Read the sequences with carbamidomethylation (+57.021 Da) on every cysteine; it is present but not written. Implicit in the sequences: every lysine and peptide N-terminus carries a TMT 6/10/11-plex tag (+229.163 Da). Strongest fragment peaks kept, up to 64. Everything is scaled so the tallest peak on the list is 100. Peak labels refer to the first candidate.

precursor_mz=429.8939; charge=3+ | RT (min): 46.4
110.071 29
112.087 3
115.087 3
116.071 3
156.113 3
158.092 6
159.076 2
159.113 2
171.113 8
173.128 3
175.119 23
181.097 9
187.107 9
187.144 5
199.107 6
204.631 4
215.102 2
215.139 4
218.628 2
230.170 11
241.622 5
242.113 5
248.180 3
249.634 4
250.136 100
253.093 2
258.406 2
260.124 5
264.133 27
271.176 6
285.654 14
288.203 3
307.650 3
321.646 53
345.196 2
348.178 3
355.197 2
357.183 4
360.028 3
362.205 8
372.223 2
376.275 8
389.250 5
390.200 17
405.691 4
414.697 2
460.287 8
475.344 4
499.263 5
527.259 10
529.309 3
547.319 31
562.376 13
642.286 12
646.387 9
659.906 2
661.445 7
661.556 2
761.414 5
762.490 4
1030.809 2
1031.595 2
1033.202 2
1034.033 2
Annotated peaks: {"y1+": 175.119, "y2+": 288.203, "y3+": 389.250, "y4+": 460.287, "y5+": 547.319, "y6+": 646.387, "y7+": 761.414, "b1+": 390.200, "b2+": 527.259, "b2++": 264.133, "b3+": 642.286, "b3++": 321.646, "b5++": 414.697, "y1-NH3+": 158.092, "y2-NH3+": 271.176, "y3-NH3+": 372.223, "y5-H2O+": 529.309, "b5-H2O++": 405.691, "a1+": 362.205, "a2+": 499.263, "int(SA)": 159.076, "int(VS-CO)": 159.113, "int(VS)": 187.107, "int(TL-CO)": 187.144, "int(DV)": 215.102, "int(TL)": 215.139, "int(SAT-H2O)": 242.113, "int(HD)": 253.093, "int(SAT)": 260.124, "imm H": 110.071, "imm R-NH3": 112.087, "whole tag": 230.170}
ID: CHDVSATLR, probability 99%
Mods: only the fixed ones; Chemical formula: C50[13C]4H91N16[15N]O17S; Intensity explained: 58%; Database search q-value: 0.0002; Order not shown by the fragments: none

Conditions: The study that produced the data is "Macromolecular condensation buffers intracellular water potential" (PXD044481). In terms of species, the sample is from Mus musculus. Conditions of this sample: material: primary lung fibroblasts; tmt channels: control, hypoosmotic, hyperosmotic, low temperature, high temperature (duplicates) mixed in one run. The proteins had been digested by trypsin. Fragmentation: HCD; instrument: Q Exactive.